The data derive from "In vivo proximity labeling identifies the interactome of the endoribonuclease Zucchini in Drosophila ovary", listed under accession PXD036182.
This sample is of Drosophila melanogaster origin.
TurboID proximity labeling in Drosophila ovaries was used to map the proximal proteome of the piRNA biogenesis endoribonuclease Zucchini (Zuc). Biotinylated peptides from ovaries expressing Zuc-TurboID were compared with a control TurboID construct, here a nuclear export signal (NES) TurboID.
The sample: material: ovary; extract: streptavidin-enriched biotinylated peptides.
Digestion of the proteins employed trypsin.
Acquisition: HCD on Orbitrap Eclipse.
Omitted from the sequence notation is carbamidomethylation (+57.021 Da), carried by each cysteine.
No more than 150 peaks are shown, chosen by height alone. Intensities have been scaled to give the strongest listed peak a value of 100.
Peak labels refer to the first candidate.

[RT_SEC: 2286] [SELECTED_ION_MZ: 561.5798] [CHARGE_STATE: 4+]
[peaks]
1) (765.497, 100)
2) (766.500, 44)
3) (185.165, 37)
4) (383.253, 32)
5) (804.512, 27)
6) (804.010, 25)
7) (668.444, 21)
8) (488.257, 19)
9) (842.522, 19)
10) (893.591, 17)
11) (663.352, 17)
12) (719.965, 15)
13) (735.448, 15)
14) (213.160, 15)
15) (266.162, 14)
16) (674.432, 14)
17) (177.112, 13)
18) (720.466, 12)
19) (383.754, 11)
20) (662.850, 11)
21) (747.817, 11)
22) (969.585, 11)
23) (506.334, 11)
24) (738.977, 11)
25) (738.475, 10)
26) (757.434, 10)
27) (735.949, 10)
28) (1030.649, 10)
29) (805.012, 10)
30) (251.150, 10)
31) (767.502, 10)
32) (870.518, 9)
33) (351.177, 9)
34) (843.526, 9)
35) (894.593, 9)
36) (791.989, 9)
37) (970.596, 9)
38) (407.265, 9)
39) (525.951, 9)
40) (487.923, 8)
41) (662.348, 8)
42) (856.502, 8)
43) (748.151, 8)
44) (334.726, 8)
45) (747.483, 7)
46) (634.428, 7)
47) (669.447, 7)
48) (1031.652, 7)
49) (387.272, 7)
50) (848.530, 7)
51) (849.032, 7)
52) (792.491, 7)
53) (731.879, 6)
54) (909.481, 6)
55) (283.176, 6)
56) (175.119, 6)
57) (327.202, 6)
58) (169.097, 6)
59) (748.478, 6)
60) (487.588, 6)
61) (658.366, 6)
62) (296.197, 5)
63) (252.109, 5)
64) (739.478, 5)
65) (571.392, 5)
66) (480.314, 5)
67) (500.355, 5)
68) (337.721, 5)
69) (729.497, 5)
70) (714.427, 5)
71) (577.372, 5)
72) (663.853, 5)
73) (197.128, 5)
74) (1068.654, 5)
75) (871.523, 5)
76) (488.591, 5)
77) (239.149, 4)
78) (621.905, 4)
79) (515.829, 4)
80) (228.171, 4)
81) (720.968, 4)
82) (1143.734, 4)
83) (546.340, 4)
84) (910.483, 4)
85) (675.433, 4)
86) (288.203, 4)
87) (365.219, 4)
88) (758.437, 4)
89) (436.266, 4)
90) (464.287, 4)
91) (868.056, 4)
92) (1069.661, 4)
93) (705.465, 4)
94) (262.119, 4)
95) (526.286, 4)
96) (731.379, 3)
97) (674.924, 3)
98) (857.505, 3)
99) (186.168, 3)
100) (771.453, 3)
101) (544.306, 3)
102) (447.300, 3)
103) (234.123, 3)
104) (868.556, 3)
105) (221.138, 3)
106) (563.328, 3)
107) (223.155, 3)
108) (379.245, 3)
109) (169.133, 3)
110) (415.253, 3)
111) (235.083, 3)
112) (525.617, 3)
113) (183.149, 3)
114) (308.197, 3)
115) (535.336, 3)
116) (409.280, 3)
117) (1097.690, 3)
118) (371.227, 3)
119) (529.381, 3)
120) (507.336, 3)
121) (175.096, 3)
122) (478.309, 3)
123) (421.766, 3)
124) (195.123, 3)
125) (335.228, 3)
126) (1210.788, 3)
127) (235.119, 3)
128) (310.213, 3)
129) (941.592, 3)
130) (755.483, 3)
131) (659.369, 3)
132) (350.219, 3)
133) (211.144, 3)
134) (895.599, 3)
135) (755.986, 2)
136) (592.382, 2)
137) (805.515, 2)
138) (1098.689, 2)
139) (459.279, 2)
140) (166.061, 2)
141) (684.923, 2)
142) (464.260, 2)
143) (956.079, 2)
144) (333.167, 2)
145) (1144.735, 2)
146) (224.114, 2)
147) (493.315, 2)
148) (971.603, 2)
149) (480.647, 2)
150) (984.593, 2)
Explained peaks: 529.381 (y4) | 729.497 (y6) | 684.923 (y11++) | 735.448 (y12++) | 791.989 (y13++) | 848.530 (y14++) | 956.079 (y16++) | 262.119 (b2) | 234.123 (a2) | 735.949 (y12++ iso1) | 792.491 (y13++ iso1) | 849.032 (y14++ iso1)
Possible peptides:
  FNASQLITQRQQVSLLIRK - 0.90
Elemental formula: C99H171N31O28 | Precursor error: -0.4 ppm | Share of listed intensity explained: 7% | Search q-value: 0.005 | Protein match: Prohibitin (Phb2, A8DYI6) | Residues: 149-167 | Organism: Drosophila melanogaster
Looks chimeric with: VLVNHPPLVVKPAPVVLHKPPAIVLR [z=5] - 175.119 (y1) | 213.160 (b2) | 288.203 (y2) | 387.272 (y3) | 500.355 (y4) | 563.328 (b5) | 571.392 (y5) | 668.444 (y6) | 757.434 (b7) | 765.497 (y7) | 870.518 (b8) | 893.591 (y8) | 969.585 (b9) | 1030.649 (y9) | 1068.654 (b10) | 1143.734 (y10)